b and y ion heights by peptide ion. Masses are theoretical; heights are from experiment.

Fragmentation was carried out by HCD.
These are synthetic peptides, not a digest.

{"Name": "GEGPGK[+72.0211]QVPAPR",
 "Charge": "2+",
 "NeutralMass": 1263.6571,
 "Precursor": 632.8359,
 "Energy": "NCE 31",
 "masses": [175.119,187.071,244.093,272.172,334.198,341.146,343.209,398.167,434.256,440.262,461.735,497.254,511.293,539.330,539.804,667.389,726.342,825.410,867.505,924.526,993.500,1021.579,1078.600],
 "heights": [371,189,251,212,7,30,69,29,5,999,8,9,630,271,360,578,22,34,130,158,12,96,162],
 "ion": ["y1","b2","b3","y2","y6(2+)","b4","y3","b5","y7(2+)","y4","b9(2+)","b10(2+)","y9(2+)","y5","y10(2+)","y6","b7","b8","y7","y8","b10","y9","y10"]}

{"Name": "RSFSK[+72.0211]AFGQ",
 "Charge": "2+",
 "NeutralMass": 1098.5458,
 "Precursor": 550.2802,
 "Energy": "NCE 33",
 "masses": [147.076,204.098,244.140,339.682,351.166,375.201,391.209,422.203,448.735,478.241,678.357,709.352,749.394,896.462,943.452,953.484],
 "heights": [571,719,14,74,132,63,63,24,8,65,440,10,999,686,13,494],
 "ion": ["y1","y2","b2","b5(2+)","y3","b6(2+)","b3","y4","b7(2+)","b4","b5","y6","b6","b7","y8","b8"]}

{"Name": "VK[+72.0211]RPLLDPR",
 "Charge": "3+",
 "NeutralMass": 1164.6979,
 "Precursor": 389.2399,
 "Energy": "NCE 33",
 "masses": [175.119,228.650,272.172,277.176,300.192,333.719,387.199,447.774,456.293,533.822,553.346,666.430,710.420],
 "heights": [260,25,999,6,15,20,4,4,46,11,9,54,7],
 "ion": ["y1","b3(2+)","y2","b4(2+)","b2","b5(2+)","y3","b7(2+)","b3","y8(2+)","b4","b5","y6"]}

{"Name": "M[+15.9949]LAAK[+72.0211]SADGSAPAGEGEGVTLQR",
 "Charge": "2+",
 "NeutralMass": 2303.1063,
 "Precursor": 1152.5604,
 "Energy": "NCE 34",
 "masses": [175.119,261.127,303.178,332.164,403.201,416.262,517.309,603.317,616.378,673.399,859.463,1045.527,1116.564,1213.617,1284.654,1371.686,1428.708,1543.735,1614.772,1701.804,1901.920,1972.957],
 "heights": [105,344,102,381,169,69,160,63,46,218,260,236,58,999,201,75,431,213,185,357,60,83],
 "ion": ["y1","b2","y2","b3","b4","y3","y4","b5","y5","y6","y8","y10","y11","y12","y13","y14","y15","y16","y17","y18","y19","y20"]}

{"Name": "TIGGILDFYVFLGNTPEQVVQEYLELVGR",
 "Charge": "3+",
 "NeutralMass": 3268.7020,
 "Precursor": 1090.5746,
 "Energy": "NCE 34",
 "masses": [175.119,215.139,232.140,272.160,329.182,442.266,1499.782,1561.822],
 "heights": [999,181,221,179,270,141,155,323],
 "ion": ["y1","b2","y2","b3","b4","b5","y26(2+)","y13"]}